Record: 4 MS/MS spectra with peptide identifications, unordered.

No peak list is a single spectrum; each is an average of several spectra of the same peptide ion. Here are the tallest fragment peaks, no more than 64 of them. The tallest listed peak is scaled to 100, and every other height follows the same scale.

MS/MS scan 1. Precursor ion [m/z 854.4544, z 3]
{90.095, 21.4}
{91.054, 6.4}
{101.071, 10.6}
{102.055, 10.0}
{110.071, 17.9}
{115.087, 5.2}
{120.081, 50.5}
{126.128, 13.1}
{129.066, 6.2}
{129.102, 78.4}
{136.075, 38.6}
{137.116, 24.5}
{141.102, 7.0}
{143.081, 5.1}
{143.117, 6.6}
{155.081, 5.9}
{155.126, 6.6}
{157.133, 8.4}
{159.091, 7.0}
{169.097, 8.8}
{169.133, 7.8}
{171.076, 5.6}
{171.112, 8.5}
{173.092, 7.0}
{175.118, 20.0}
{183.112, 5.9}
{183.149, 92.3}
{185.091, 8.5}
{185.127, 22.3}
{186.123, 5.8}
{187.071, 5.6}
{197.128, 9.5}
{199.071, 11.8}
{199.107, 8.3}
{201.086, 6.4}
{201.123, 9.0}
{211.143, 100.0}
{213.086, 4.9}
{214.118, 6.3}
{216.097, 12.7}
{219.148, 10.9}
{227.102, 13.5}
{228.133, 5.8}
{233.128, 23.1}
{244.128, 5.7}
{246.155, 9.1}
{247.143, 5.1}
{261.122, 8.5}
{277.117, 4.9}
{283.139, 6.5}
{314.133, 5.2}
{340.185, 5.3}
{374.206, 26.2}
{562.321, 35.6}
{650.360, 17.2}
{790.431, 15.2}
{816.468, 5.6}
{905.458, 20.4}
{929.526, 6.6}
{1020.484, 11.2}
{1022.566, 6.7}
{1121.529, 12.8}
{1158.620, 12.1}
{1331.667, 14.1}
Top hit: AQGVQLTAKLGYPITDDLDIYTR[+10.0083]
Estimated probability: 90%
Formula: C108[13C]6H183N25[15N]4O37
Annotated peaks:
{90.095, 21.4} n/a
{91.054, 6.4} n/a
{101.071, 10.6} imm(Q)
{102.055, 10.0} n/a
{110.071, 17.9} n/a
{115.087, 5.2} n/a
{120.081, 50.5} n/a
{126.128, 13.1} n/a
{129.066, 6.2} n/a
{129.102, 78.4} n/a
{136.075, 38.6} imm(Y)
{137.116, 24.5} n/a
{141.102, 7.0} n/a
{143.081, 5.1} n/a
{143.117, 6.6} n/a
{155.081, 5.9} n/a
{155.126, 6.6} n/a
{157.133, 8.4} n/a
{159.091, 7.0} n/a
{169.097, 8.8} n/a
{169.133, 7.8} n/a
{171.076, 5.6} n/a
{171.112, 8.5} n/a
{173.092, 7.0} n/a
{175.118, 20.0} n/a
{183.112, 5.9} n/a
{183.149, 92.3} n/a
{185.091, 8.5} n/a
{185.127, 22.3} y1
{186.123, 5.8} n/a
{187.071, 5.6} n/a
{197.128, 9.5} n/a
{199.071, 11.8} n/a
{199.107, 8.3} n/a
{201.086, 6.4} n/a
{201.123, 9.0} n/a
{211.143, 100.0} n/a
{213.086, 4.9} n/a
{214.118, 6.3} n/a
{216.097, 12.7} n/a
{219.148, 10.9} n/a
{227.102, 13.5} n/a
{228.133, 5.8} n/a
{233.128, 23.1} n/a
{244.128, 5.7} n/a
{246.155, 9.1} n/a
{247.143, 5.1} n/a
{261.122, 8.5} n/a
{277.117, 4.9} n/a
{283.139, 6.5} n/a
{314.133, 5.2} n/a
{340.185, 5.3} n/a
{374.206, 26.2} n/a
{562.321, 35.6} y4
{650.360, 17.2} n/a
{790.431, 15.2} y6
{816.468, 5.6} n/a
{905.458, 20.4} y7
{929.526, 6.6} n/a
{1020.484, 11.2} y8
{1022.566, 6.7} n/a
{1121.529, 12.8} y9
{1158.620, 12.1} n/a
{1331.667, 14.1} y11

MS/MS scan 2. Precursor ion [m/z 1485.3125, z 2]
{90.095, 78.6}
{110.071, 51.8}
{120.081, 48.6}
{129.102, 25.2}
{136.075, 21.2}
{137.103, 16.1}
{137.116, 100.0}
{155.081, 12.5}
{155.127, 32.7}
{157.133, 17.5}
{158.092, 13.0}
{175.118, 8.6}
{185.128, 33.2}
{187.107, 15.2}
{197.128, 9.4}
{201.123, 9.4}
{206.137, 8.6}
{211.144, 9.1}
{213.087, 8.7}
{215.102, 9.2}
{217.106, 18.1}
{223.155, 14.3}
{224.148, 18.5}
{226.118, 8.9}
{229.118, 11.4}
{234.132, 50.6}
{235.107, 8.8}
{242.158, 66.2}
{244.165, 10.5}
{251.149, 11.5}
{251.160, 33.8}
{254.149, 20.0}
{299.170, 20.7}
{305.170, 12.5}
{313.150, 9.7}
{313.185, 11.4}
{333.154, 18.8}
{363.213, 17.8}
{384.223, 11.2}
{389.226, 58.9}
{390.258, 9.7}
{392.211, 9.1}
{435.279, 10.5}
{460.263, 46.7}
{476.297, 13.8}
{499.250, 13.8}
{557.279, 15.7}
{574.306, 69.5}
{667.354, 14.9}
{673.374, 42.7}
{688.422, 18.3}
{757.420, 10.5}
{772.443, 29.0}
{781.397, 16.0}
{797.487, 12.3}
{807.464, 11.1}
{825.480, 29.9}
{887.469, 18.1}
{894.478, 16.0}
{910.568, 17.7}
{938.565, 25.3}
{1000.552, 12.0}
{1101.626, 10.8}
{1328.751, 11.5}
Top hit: LANK[+8.0142]PGVHIYNLGAGVGNSVLDVVNAFSK[+8.0142]
Estimated probability: 99%
Formula: C121[13C]12H213N33[15N]4O39
Annotated peaks:
{90.095, 78.6} n/a
{110.071, 51.8} imm(H)
{120.081, 48.6} imm(F)
{129.102, 25.2} n/a
{136.075, 21.2} imm(Y)
{137.103, 16.1} n/a
{137.116, 100.0} y1-H2O
{155.081, 12.5} internal PG
{155.127, 32.7} y1
{157.133, 17.5} a2
{158.092, 13.0} n/a
{175.118, 8.6} n/a
{185.128, 33.2} b2
{187.107, 15.2} internal SV
{197.128, 9.4} n/a
{201.123, 9.4} internal LD-CO
{206.137, 8.6} n/a
{211.144, 9.1} n/a
{213.087, 8.7} n/a
{215.102, 9.2} internal DV
{217.106, 18.1} n/a
{223.155, 14.3} internal HI-CO
{224.148, 18.5} y2-H2O
{226.118, 8.9} n/a
{229.118, 11.4} internal LD
{234.132, 50.6} n/a
{235.107, 8.8} internal FS
{242.158, 66.2} y2
{244.165, 10.5} n/a
{251.149, 11.5} internal HI
{251.160, 33.8} internal NK[+8.0142]
{254.149, 20.0} internal PGV
{299.170, 20.7} b3
{305.170, 12.5} n/a
{313.150, 9.7} n/a
{313.185, 11.4} internal VVN
{333.154, 18.8} internal NAF
{363.213, 17.8} n/a
{384.223, 11.2} internal VVNA
{389.226, 58.9} y3
{390.258, 9.7} internal K[+8.0142]PGV
{392.211, 9.1} n/a
{435.279, 10.5} b4
{460.263, 46.7} y4
{476.297, 13.8} n/a
{499.250, 13.8} n/a
{557.279, 15.7} y5-NH3
{574.306, 69.5} y5
{667.354, 14.9} internal PGVHIY
{673.374, 42.7} y6
{688.422, 18.3} b7
{757.420, 10.5} b15^2+
{772.443, 29.0} y7
{781.397, 16.0} n/a
{797.487, 12.3} a8
{807.464, 11.1} b8-H2O
{825.480, 29.9} b8
{887.469, 18.1} y8
{894.478, 16.0} n/a
{910.568, 17.7} a9
{938.565, 25.3} b9
{1000.552, 12.0} y9
{1101.626, 10.8} b10
{1328.751, 11.5} b12

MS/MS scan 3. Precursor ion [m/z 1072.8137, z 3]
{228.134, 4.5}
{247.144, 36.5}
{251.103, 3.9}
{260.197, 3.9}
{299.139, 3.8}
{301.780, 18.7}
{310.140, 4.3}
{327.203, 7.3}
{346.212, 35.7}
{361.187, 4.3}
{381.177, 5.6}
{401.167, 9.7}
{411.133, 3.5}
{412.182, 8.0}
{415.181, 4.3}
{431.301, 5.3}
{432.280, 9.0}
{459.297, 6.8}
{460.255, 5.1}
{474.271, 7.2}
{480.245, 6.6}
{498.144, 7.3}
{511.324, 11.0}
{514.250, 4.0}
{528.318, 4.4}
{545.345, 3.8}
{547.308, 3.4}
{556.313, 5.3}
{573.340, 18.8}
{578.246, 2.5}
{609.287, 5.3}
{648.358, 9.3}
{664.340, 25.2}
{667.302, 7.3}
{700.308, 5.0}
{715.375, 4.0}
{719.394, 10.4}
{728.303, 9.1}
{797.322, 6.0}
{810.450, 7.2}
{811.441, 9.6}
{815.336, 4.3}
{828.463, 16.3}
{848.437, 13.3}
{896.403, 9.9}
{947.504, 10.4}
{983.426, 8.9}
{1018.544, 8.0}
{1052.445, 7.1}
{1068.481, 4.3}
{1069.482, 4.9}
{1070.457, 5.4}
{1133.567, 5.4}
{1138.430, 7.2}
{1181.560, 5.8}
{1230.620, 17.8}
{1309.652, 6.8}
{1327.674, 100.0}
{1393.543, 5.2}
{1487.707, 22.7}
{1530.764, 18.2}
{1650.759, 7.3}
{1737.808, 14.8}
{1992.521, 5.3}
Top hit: FVINPGT[+79.9663]PNAECGVSYC[+57.0215]PPDAVEATDTALK
Estimated probability: 98%
Formula: C136H211N34O50PS2
Annotated peaks:
{228.134, 4.5} internal IN
{247.144, 36.5} b2
{251.103, 3.9} internal SY
{260.197, 3.9} y2
{299.139, 3.8} n/a
{301.780, 18.7} n/a
{310.140, 4.3} internal PPD
{327.203, 7.3} internal VIN
{346.212, 35.7} n/a
{361.187, 4.3} n/a
{381.177, 5.6} internal PPDA
{401.167, 9.7} n/a
{411.133, 3.5} internal SYC[+57.0215]
{412.182, 8.0} internal PNAE
{415.181, 4.3} internal DAVE
{431.301, 5.3} n/a
{432.280, 9.0} y4
{459.297, 6.8} n/a
{460.255, 5.1} n/a
{474.271, 7.2} b4
{480.245, 6.6} internal PPDAV
{498.144, 7.3} n/a
{511.324, 11.0} n/a
{514.250, 4.0} n/a
{528.318, 4.4} n/a
{545.345, 3.8} n/a
{547.308, 3.4} y5
{556.313, 5.3} n/a
{573.340, 18.8} n/a
{578.246, 2.5} n/a
{609.287, 5.3} internal PPDAVE
{648.358, 9.3} y6
{664.340, 25.2} y13^2+
{667.302, 7.3} n/a
{700.308, 5.0} n/a
{715.375, 4.0} n/a
{719.394, 10.4} y7
{728.303, 9.1} n/a
{797.322, 6.0} n/a
{810.450, 7.2} n/a
{811.441, 9.6} n/a
{815.336, 4.3} n/a
{828.463, 16.3} n/a
{848.437, 13.3} y8
{896.403, 9.9} n/a
{947.504, 10.4} y9
{983.426, 8.9} n/a
{1018.544, 8.0} y10
{1052.445, 7.1} n/a
{1068.481, 4.3} n/a
{1069.482, 4.9} n/a
{1070.457, 5.4} n/a
{1133.567, 5.4} y11
{1138.430, 7.2} n/a
{1181.560, 5.8} n/a
{1230.620, 17.8} y12
{1309.652, 6.8} y13-H2O
{1327.674, 100.0} y13
{1393.543, 5.2} n/a
{1487.707, 22.7} y14
{1530.764, 18.2} n/a
{1650.759, 7.3} y15
{1737.808, 14.8} y16
{1992.521, 5.3} n/a

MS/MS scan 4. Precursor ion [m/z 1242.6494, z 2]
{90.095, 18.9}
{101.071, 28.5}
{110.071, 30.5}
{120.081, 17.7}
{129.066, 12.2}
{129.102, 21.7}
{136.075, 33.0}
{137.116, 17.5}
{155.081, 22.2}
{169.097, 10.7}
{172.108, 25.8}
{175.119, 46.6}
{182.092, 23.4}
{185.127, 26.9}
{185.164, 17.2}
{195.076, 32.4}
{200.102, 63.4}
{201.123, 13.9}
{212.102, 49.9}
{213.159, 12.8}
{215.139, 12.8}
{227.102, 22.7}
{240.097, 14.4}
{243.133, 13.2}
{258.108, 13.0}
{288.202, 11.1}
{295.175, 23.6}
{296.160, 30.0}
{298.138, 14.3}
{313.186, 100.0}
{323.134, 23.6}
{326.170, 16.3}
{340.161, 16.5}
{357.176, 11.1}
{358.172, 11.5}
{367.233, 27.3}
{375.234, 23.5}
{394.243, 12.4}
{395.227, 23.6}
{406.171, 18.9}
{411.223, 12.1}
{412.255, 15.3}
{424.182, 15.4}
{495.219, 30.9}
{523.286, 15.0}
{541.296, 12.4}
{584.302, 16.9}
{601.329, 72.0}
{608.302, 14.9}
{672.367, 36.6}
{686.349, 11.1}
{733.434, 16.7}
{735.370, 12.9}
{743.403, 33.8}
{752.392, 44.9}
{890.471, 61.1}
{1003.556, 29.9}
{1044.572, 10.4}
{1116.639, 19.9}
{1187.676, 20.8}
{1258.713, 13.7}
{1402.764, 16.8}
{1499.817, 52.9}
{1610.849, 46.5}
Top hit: QALVEQM[+57.0215]QPGSAALIFAAPEVTR
Estimated probability: 99%
Formula: C109H178N30O34S
Annotated peaks:
{90.095, 18.9} n/a
{101.071, 28.5} a1
{110.071, 30.5} n/a
{120.081, 17.7} imm(F)
{129.066, 12.2} n/a
{129.102, 21.7} n/a
{136.075, 33.0} n/a
{137.116, 17.5} n/a
{155.081, 22.2} internal PG
{169.097, 10.7} internal AP
{172.108, 25.8} a2
{175.119, 46.6} y1
{182.092, 23.4} b2-H2O
{185.127, 26.9} internal AL
{185.164, 17.2} internal LV-CO
{195.076, 32.4} n/a
{200.102, 63.4} b2
{201.123, 13.9} internal VT
{212.102, 49.9} n/a
{213.159, 12.8} internal LV
{215.139, 12.8} n/a
{227.102, 22.7} internal PE
{240.097, 14.4} internal EQ-H2O
{243.133, 13.2} n/a
{258.108, 13.0} internal EQ
{288.202, 11.1} n/a
{295.175, 23.6} b3-H2O
{296.160, 30.0} b3-NH3
{298.138, 14.3} internal APE
{313.186, 100.0} b3
{323.134, 23.6} n/a
{326.170, 16.3} internal PEV
{340.161, 16.5} n/a
{357.176, 11.1} internal VEQ
{358.172, 11.5} n/a
{367.233, 27.3} n/a
{375.234, 23.5} y3
{394.243, 12.4} b4-H2O
{395.227, 23.6} b4-NH3
{406.171, 18.9} n/a
{411.223, 12.1} n/a
{412.255, 15.3} b4
{424.182, 15.4} n/a
{495.219, 30.9} n/a
{523.286, 15.0} b5-H2O
{541.296, 12.4} b5
{584.302, 16.9} y5-NH3
{601.329, 72.0} y5
{608.302, 14.9} n/a
{672.367, 36.6} y6
{686.349, 11.1} n/a
{733.434, 16.7} n/a
{735.370, 12.9} n/a
{743.403, 33.8} y7
{752.392, 44.9} n/a
{890.471, 61.1} y8
{1003.556, 29.9} y9
{1044.572, 10.4} n/a
{1116.639, 19.9} y10
{1187.676, 20.8} y11
{1258.713, 13.7} y12
{1402.764, 16.8} y14
{1499.817, 52.9} y15
{1610.849, 46.5} y16-NH3

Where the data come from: The biological source of the sample is Escherichia coli. Fragmentation: HCD.